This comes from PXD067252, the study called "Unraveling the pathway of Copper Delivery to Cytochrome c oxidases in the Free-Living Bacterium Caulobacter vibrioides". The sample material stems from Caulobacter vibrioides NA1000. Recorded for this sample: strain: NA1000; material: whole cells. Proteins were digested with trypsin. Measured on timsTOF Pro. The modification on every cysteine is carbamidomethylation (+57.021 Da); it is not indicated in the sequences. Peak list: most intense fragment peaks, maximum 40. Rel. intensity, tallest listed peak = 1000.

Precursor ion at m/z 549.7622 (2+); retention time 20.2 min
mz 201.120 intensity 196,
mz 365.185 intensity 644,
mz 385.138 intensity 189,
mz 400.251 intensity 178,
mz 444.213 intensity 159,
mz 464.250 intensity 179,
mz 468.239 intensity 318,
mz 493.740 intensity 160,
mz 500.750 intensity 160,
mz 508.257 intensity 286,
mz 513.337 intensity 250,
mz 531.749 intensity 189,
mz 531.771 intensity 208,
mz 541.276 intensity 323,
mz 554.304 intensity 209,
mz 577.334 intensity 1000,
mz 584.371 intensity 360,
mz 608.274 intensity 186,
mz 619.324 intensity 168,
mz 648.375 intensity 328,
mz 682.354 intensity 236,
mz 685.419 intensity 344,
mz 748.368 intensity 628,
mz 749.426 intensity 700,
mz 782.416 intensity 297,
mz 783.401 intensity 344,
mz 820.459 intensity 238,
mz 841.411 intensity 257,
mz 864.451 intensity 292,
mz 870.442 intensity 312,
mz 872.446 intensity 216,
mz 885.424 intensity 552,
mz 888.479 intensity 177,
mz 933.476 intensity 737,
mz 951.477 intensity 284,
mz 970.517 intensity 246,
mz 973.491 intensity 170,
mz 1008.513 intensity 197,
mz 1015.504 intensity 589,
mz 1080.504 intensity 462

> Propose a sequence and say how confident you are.
#1 M[+15.9949]SDTALVM[+15.9949]AK (confidence 0.99)

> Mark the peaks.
[(201.120, "y2-17"), (365.185, "y3"), (464.250, "y4"), (513.337, "y5-64"), (577.334, "y5"), (648.375, "y6"), (685.419, "y7-64"), (749.426, "y7"), (864.451, "y8"), (933.476, "y9-18"), (951.477, "y9")]

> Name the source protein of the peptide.
Glyceraldehyde 3-phosphate dehydrogenase (CCNA_03358, A0A0H3CEP3), residues 324 to 333.

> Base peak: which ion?
That's y5 at m/z 577.334, in other words the last 5 residues (LVMAK), charge 1+.

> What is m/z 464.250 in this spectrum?
What appears at m/z 464.250 is y4, namely the last 4 residues (VMAK), charge 1+.

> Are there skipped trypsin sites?
Zero missed sites.